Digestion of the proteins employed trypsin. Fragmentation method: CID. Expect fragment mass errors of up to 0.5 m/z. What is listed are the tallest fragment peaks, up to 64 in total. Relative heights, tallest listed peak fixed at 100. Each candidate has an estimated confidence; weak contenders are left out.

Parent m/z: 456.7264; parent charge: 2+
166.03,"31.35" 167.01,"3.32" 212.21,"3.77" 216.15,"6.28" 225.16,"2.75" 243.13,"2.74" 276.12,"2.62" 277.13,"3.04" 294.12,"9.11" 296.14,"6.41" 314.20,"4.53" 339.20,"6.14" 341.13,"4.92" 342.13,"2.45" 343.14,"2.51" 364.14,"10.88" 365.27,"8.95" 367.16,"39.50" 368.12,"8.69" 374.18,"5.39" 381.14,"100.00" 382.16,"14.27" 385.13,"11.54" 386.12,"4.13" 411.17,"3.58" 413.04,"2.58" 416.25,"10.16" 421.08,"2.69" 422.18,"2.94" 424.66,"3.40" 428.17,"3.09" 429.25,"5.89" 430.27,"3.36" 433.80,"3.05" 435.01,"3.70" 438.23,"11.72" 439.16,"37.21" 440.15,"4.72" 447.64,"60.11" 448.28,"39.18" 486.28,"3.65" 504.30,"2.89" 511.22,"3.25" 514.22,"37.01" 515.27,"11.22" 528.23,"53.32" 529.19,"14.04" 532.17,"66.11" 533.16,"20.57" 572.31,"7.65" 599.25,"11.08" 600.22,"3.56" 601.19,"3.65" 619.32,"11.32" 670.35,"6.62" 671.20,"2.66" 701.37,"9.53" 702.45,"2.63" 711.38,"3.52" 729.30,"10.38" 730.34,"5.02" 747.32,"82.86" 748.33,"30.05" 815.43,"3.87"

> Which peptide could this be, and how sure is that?
* ELAAFSQF (99%)

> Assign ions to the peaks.
mz,ion
166.03,y1
225.16,b2-18
243.13,b2
276.12,y2-18
277.13,y2-17
294.12,y2
296.14,b3-18
314.20,b3
364.14,y3-17
367.16,b4-18
368.12,b4-18 13C
381.14,y3
382.16,y3 13C
385.13,b4
386.12,b4 13C
447.64,precursor-18(2+)
511.22,y4-17
514.22,b5-18
515.27,b5-18 13C
528.23,y4
529.19,y4 13C
532.17,b5
533.16,b5 13C
599.25,y5
600.22,y5 13C
601.19,b6-18
619.32,b6
670.35,y6
671.20,y6 13C
729.30,b7-18
747.32,b7
748.33,b7 13C

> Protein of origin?
ATP synthase subunit alpha (atpA, P0ABB2), residues 402 to 409.

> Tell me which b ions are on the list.
b2, b3, b4, b5, b6 and b7.

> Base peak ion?
m/z 381.14, ion y3, the last 3 residues (SQF), charge 1+.

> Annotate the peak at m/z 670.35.
The ion y6 accounts for m/z 670.35: the last 6 residues (AAFSQF), charge 1+.